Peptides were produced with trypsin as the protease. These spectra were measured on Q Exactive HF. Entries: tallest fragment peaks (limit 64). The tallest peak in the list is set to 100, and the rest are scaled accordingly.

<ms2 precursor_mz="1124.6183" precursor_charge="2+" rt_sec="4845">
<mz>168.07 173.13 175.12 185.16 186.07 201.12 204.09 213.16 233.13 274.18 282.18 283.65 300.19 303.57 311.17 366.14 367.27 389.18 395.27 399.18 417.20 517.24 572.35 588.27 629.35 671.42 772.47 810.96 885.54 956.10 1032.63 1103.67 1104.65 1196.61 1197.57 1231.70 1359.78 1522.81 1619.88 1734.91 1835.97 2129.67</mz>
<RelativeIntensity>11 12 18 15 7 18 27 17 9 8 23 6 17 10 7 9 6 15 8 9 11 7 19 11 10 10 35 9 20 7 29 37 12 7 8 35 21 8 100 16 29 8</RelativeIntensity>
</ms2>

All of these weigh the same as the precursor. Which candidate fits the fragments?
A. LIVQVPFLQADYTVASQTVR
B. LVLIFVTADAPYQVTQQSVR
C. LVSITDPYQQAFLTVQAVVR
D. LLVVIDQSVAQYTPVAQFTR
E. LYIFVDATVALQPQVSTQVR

Pick C, LVSITDPYQQAFLTVQAVVR. b and y ions with a match: 2 for A, 3 for B, 17 for C, 1 for D and 2 for E.

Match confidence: 0.99
Peaks accounted for:
173.13 int. SI-28
175.12 y_1
185.16 a_2
201.12 int. SI
213.16 b_2
274.18 y_2
282.18 b_3-18
300.19 b_3
389.18 int. PYQ
395.27 b_4-18
417.20 int. SITD
517.24 int. PYQQ
572.35 y_5
629.35 b_6
671.42 y_6
772.47 y_7
885.54 y_8
1032.63 y_9
1103.67 y_10
1231.70 y_11
1359.78 y_12
1522.81 y_13
1619.88 y_14
1734.91 y_15
1835.97 y_16